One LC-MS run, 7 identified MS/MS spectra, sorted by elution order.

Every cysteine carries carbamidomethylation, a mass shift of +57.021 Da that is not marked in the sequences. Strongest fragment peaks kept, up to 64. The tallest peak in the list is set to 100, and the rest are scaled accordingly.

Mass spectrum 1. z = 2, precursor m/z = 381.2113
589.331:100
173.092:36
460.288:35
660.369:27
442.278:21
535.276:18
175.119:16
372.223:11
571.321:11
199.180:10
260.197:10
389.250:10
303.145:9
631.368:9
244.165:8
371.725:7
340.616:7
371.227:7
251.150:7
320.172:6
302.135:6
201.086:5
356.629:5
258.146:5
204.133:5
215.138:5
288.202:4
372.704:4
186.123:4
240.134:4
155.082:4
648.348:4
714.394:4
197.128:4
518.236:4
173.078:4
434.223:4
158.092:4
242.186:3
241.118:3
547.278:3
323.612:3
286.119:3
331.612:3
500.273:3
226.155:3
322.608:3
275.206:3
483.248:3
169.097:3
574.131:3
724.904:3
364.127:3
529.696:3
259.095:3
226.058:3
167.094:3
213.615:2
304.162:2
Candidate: TAEATLR - 99%
Bond coverage: 6 of 6
Assigned peaks: 155.082 -> b2-H2O, 158.092 -> y1-NH3, 173.092 -> b2, 175.119 -> y1, 197.128 -> internal TL-H2O, 201.086 -> internal AE, 215.138 -> internal TL, 288.202 -> y2, 302.135 -> b3, 372.223 -> y3-NH3, 389.250 -> y3, 442.278 -> y4-H2O, 460.288 -> y4, 571.321 -> y5-H2O, 589.331 -> y5, 660.369 -> y6

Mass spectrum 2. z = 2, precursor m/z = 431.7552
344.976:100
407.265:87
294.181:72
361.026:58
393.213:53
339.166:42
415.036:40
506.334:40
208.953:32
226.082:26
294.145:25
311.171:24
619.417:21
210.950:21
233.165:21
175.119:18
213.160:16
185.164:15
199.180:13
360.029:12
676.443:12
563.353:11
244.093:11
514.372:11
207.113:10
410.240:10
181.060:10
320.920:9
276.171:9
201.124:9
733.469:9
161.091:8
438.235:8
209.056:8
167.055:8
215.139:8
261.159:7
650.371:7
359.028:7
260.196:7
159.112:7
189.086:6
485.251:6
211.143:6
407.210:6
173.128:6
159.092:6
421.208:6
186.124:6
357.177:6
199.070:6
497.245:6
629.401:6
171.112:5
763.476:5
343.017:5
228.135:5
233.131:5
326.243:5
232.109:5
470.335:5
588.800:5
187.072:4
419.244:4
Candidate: ENLVLFK - 99%
Bond coverage: 4 of 6
Assigned peaks: 226.082 -> b2-H2O, 244.093 -> b2, 276.171 -> y2-H2O, 294.181 -> y2, 326.243 -> internal LVL, 339.166 -> b3-H2O, 357.177 -> b3, 407.265 -> y3, 438.235 -> b4-H2O, 506.334 -> y4, 619.417 -> y5

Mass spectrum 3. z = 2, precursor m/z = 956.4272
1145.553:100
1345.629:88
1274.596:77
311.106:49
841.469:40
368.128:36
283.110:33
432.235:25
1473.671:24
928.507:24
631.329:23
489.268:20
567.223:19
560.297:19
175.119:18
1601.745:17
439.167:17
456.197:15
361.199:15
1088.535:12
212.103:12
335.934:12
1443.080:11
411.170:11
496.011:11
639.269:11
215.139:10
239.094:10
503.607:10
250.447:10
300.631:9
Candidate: M[Oxidation]YGAQAEGCSPIAQAWR - 99%
Bond coverage: 14 of 16
Assigned peaks: 175.119 -> y1, 283.110 -> a2, 311.106 -> b2, 361.199 -> y2, 368.128 -> b3, 411.170 -> a4, 432.235 -> y3, 439.167 -> b4, 560.297 -> y4, 567.223 -> b5, 631.329 -> y5, 841.469 -> y7, 928.507 -> y8, 1088.535 -> y9, 1145.553 -> y10, 1274.596 -> y11, 1345.629 -> y12, 1473.671 -> y13, 1601.745 -> y15

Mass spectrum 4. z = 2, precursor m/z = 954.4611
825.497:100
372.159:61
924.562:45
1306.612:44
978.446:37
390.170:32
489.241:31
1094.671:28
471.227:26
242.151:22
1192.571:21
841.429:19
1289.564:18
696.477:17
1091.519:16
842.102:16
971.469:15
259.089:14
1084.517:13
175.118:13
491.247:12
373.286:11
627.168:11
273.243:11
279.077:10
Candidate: EIM[Oxidation]VINTLGETAEDTQK - 90%
Bond coverage: 7 of 16
Assigned peaks: 372.159 -> b3-H2O, 390.170 -> b3, 471.227 -> b4-H2O, 489.241 -> b4, 491.247 -> y4, 978.446 -> y9, 1091.519 -> y10, 1192.571 -> y11, 1306.612 -> y12

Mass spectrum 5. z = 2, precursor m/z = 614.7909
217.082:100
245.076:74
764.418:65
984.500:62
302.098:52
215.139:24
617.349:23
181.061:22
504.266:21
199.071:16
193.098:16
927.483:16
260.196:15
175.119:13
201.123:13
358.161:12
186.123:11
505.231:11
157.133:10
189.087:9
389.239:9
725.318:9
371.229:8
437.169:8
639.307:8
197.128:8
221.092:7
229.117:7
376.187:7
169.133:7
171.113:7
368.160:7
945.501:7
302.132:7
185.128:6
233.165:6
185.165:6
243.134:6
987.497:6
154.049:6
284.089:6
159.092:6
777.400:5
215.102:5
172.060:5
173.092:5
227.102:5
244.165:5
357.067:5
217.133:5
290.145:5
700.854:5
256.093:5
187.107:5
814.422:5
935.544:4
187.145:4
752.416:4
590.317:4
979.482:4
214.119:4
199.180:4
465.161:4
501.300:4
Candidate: DEGYFIDEIK - 99%
Bond coverage: 7 of 9
Assigned peaks: 193.098 -> internal GY-CO, 201.123 -> internal ID-CO, 215.139 -> internal EI-CO, 217.082 -> a2, 221.092 -> internal GY, 229.117 -> internal ID, 243.134 -> internal EI, 245.076 -> b2, 260.196 -> y2, 284.089 -> b3-H2O, 302.098 -> b3, 358.161 -> internal IDE, 368.160 -> internal GYF, 371.229 -> y3-H2O, 376.187 -> internal FID, 389.239 -> y3, 437.169 -> a4, 465.161 -> b4, 504.266 -> y4, 505.231 -> internal FIDE, 617.349 -> y5, 725.318 -> b6, 764.418 -> y6, 927.483 -> y7, 984.500 -> y8

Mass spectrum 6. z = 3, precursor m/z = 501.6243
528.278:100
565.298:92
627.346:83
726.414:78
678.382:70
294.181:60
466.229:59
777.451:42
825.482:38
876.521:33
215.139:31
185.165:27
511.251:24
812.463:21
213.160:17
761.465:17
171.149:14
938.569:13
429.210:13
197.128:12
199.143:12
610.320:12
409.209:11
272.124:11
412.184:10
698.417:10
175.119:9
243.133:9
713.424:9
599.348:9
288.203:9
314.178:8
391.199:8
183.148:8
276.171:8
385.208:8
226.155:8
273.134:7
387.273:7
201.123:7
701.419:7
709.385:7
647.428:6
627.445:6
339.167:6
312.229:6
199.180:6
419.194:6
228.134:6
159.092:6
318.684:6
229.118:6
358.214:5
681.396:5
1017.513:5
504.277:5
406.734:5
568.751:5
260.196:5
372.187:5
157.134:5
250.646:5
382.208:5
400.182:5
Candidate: KGENVVVVLVGDFK - 99%
Bond coverage: 9 of 13
Assigned peaks: 171.149 -> internal VV-CO, 185.165 -> internal VL-CO, 199.143 -> internal VV, 213.160 -> internal VL, 272.124 -> internal VGD, 276.171 -> y2-H2O, 294.181 -> y2, 312.229 -> internal VVL, 314.178 -> b6(2+), 385.208 -> internal LVGD, 391.199 -> y3-H2O, 400.182 -> internal GENV, 409.209 -> y3, 412.184 -> b4-NH3, 419.194 -> internal VGDF, 429.210 -> b4, 466.229 -> y4, 511.251 -> b5-NH3, 528.278 -> b5, 565.298 -> y5, 599.348 -> a6, 610.320 -> b6-NH3, 627.346 -> b6, 678.382 -> y6, 698.417 -> a7, 709.385 -> b7-NH3, 726.414 -> b7, 777.451 -> y7, 825.482 -> b8, 876.521 -> y8, 938.569 -> b9

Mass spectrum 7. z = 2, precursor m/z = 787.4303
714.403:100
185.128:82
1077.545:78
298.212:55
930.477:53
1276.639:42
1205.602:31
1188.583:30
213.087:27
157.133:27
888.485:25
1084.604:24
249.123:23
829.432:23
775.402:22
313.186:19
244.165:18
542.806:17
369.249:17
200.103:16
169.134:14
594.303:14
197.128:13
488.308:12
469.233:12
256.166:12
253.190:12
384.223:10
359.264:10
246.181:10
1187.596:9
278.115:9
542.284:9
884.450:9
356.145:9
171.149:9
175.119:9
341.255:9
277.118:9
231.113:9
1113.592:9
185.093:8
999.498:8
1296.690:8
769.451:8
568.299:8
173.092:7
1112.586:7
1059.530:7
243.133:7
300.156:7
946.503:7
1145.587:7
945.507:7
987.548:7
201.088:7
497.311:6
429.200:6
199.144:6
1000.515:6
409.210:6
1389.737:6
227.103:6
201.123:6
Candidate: LALAQFTDPEELVK - 99%
Bond coverage: 10 of 13
Assigned peaks: 157.133 -> a2, 185.093 -> internal DP-CO, 185.128 -> b2, 200.103 -> internal AQ, 213.087 -> internal DP, 227.103 -> internal PE, 231.113 -> internal FT-H2O, 243.133 -> internal EL, 246.181 -> y2, 249.123 -> internal FT, 256.166 -> internal ALA, 298.212 -> b3, 313.186 -> internal LAQ, 341.255 -> y3-H2O, 356.145 -> internal PEE, 359.264 -> y3, 369.249 -> b4, 384.223 -> internal ALAQ, 488.308 -> y4, 497.311 -> b5, 568.299 -> internal PEELV, 594.303 -> y10-H2O(2+), 714.403 -> y6, 829.432 -> y7, 930.477 -> y8, 1059.530 -> y9-H2O, 1077.545 -> y9, 1187.596 -> y10-H2O, 1188.583 -> y10-NH3, 1205.602 -> y10, 1276.639 -> y11

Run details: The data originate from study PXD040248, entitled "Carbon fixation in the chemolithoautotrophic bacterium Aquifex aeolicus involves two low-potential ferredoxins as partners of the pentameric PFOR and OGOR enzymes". Origin (species): Aquifex aeolicus. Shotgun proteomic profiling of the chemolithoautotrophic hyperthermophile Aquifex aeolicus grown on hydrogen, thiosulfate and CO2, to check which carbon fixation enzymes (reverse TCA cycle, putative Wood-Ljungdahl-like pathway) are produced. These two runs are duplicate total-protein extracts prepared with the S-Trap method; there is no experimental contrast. Sample conditions: strain: VF5; material: cells; medium: SME mineral medium with thiosulfate under H2/CO2; time: late exponential phase; extract: total protein extract (5% SDS), S-Trap digestion. The digestion used trypsin. Which instrument and fragmentation? Q Exactive and HCD.